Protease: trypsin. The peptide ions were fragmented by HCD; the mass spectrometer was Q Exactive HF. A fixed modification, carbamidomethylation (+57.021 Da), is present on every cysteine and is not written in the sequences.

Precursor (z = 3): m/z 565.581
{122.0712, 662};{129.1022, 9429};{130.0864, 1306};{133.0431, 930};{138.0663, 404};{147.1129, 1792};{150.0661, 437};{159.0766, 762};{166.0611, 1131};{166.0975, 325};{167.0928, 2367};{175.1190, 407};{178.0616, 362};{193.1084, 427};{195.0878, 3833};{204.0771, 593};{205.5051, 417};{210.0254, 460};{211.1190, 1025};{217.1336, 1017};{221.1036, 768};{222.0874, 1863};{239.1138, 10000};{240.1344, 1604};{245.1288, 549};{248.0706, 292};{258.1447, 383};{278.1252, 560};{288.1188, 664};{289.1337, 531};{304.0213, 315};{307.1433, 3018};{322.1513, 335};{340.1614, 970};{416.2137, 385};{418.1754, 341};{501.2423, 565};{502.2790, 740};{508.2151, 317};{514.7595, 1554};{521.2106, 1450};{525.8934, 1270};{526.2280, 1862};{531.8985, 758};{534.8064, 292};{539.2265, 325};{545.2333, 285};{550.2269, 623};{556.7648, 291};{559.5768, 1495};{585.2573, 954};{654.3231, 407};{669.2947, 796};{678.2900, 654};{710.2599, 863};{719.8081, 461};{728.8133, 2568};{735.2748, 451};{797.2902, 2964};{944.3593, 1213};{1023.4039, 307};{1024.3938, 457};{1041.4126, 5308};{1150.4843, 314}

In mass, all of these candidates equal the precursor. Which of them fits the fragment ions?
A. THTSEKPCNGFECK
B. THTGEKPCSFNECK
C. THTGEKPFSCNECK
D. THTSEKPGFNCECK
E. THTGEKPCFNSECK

(C)
b and y ions matched to peaks: 6 for A, 13 for B, 15 for C, 7 for D and 12 for E.

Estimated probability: 99%
Ions assigned: 147.1129 = y1; 307.1433 = y2; 550.2269 = y4; 710.2599 = y5; 797.2902 = y6; 944.3593 = y7; 1041.4126 = y8; 521.2106 = y8^2; 585.2573 = y9^2; 678.2900 = y11^2; 728.8133 = y12^2; 531.8985 = y13^3; 239.1138 = b2; 340.1614 = b3; 526.2280 = b5; 654.3231 = b6; 129.1022 = y1-18; 130.0864 = y1-17; 289.1337 = y2-18; 418.1754 = y3-18; 1023.4039 = y8-18; 1024.3938 = y8-17; 719.8081 = y12-18^2; 221.1036 = b2-18; 322.1513 = b3-18; 508.2151 = b5-18; 211.1190 = a2; 559.5768 = parent-18^3; 159.0766 = internal TG; 217.1336 = internal PF-28; 240.1344 = internal EK-18; 245.1288 = internal PF; 248.0706 = internal SC; 258.1447 = internal EK; 288.1188 = internal TGE; 416.2137 = internal TGEK; 735.2748 = internal PFSCNE; 133.0431 = C(cam) immonium